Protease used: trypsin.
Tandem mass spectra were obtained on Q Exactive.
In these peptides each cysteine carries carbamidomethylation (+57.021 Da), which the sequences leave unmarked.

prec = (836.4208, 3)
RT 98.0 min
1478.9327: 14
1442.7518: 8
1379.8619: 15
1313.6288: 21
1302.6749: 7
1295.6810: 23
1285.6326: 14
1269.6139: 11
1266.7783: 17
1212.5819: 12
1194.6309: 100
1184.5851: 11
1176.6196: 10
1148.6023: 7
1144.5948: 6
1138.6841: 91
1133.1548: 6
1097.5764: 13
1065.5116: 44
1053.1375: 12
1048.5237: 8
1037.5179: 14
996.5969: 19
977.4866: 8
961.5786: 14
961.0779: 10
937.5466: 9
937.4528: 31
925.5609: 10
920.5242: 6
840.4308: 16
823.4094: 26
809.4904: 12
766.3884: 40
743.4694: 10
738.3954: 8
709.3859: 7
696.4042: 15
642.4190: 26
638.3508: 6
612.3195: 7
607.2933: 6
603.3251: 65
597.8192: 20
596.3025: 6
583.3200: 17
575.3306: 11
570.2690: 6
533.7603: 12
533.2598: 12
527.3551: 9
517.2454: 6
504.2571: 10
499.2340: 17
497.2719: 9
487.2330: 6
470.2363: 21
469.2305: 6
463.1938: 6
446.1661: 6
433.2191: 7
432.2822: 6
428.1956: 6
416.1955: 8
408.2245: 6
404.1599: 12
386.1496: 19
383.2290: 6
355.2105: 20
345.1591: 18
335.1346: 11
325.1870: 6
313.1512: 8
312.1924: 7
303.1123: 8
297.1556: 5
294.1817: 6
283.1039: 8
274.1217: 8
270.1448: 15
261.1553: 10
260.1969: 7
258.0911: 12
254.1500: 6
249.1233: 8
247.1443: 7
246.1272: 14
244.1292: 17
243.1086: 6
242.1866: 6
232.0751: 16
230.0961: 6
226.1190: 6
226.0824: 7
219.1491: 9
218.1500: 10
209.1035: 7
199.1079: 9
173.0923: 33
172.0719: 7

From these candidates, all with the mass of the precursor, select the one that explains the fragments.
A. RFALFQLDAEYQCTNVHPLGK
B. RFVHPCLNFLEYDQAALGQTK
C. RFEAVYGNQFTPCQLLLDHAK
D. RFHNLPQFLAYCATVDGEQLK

(C)

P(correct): 0.99
Matched peaks: y2 +AK 218.15; y3 +H 355.21; y4 +D 470.24; y5 +L 583.32; y6 +L 696.40; y7 +L 809.49; y8 +Q 937.55; y9 +C 1097.58; y10 +P 1194.63; y10(2+) 597.82; y11 +T 1295.68; y12 +F 1442.75; b3 +RFE 433.22; b4 +A 504.26; b5 +V 603.33; b6 +Y 766.39; b7 +G 823.41; b8 +N 937.45; b8(2+) 469.23; b9 +Q 1065.51; b9(2+) 533.26; b10 +F 1212.58; b11 +T 1313.63; y8-17 920.52; y10-18 1176.62; b3-17 416.20; b4-17 487.23; a5 575.33; a6 738.40; a9 1037.52; a10 1184.59; a11 1285.63; internal-GN 172.07; internal-TP 199.11; internal-HA 209.10; internal-PC-28 230.10; internal-NQ 243.11; internal-FT 249.12; internal-PC 258.09; internal-YGN 335.13; internal-PCQ 386.15; internal-YGNQ 463.19; internal-PCQL 499.23; internal-PCQLL 612.32; b9(2+) M+1 533.76
Likely co-fragmented peptide: TAACLAAGNTVVLKPAQVTPLTALK (3+), giving b2 173.09; b3 244.13; y2 260.20; b4 404.16; y4 432.28; b5 517.25; y6 642.42; y7 743.47; y11 1138.68; y12 1266.78; y13 1379.86; y14 1478.93